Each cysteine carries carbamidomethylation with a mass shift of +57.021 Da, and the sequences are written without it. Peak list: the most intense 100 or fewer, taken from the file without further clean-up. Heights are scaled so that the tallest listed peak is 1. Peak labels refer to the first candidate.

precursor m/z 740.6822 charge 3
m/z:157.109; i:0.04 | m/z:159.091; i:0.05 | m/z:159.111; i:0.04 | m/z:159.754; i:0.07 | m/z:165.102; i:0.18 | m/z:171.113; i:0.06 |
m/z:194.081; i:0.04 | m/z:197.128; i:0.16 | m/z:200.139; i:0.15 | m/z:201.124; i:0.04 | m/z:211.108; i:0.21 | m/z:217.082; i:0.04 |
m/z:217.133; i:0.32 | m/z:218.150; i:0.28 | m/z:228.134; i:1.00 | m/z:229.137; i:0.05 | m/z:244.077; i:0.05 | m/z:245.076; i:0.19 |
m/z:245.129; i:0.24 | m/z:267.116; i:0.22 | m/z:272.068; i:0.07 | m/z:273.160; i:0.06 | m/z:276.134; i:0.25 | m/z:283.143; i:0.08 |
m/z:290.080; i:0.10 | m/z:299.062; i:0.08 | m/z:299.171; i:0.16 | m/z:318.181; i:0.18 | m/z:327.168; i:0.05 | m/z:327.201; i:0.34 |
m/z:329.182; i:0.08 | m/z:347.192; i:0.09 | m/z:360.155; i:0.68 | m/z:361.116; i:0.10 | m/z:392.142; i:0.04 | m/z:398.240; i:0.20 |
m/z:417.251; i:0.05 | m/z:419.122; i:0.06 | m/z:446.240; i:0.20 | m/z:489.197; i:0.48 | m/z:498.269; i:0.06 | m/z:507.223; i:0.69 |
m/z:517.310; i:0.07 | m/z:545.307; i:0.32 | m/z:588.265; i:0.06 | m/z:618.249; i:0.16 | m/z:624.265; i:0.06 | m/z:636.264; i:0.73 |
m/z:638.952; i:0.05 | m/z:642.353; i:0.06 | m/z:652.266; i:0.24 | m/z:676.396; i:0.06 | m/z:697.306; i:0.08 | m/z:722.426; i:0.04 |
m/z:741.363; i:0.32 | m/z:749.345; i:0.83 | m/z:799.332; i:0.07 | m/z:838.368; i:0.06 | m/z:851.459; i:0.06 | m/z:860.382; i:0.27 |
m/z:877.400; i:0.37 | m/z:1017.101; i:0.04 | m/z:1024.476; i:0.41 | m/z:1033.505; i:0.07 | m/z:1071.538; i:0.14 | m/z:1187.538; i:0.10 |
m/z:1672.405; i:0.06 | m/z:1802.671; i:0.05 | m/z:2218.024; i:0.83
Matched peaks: 218.150 -> y2, 347.192 -> y3, 507.223 -> y4, 636.264 -> y5, 749.345 -> y6, 877.400 -> y7, 1024.476 -> y8, 1187.538 -> y9, 838.368 -> y13++, 228.134 -> b2, 327.201 -> b3, 398.240 -> b4, 545.307 -> b5, 642.353 -> b6, 1033.505 -> b9, 201.124 -> y2-NH3, 329.182 -> y3-H2O, 618.249 -> y5-H2O, 860.382 -> y7-NH3, 211.108 -> b2-NH3, 200.139 -> a2, 517.310 -> a5, 171.113 -> internal VA, 217.082 -> internal DE-CO, 217.133 -> internal FP-CO, 245.076 -> internal DE, 245.129 -> internal FP, 272.068 -> internal EC-H2O, 276.134 -> internal FQ, 290.080 -> internal EC, 299.171 -> internal QVA, 318.181 -> internal VAF, 360.155 -> internal PFD, 361.116 -> internal CEA, 392.142 -> internal FDE, 419.122 -> internal ECE, 446.240 -> internal QVAF, 489.197 -> internal PFDE, 799.332 -> internal PFDEYF, 229.137 -> b2 M+1
First choice: VQVAFPFDEYFQIECEAK
Confidence in the match: firm
Precursor error: +0.1 ppm; Matched intensity: 75%; Cleavages seen: 13 of 17; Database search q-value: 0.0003; Protein: Neural cell adhesion molecule L1-like protein (CHL1, O00533); Protein positions: 43-60; Observed mass: 2219.025 Da

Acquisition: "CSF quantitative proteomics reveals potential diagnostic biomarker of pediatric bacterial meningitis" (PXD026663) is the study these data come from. The specimen is from Homo sapiens. Conditions of this sample: material: cerebrospinal fluid. Digestion enzyme: trypsin. Instrument | Q Exactive. Where isotope peaks gave a fragment's charge, it was converted to its singly charged m/z.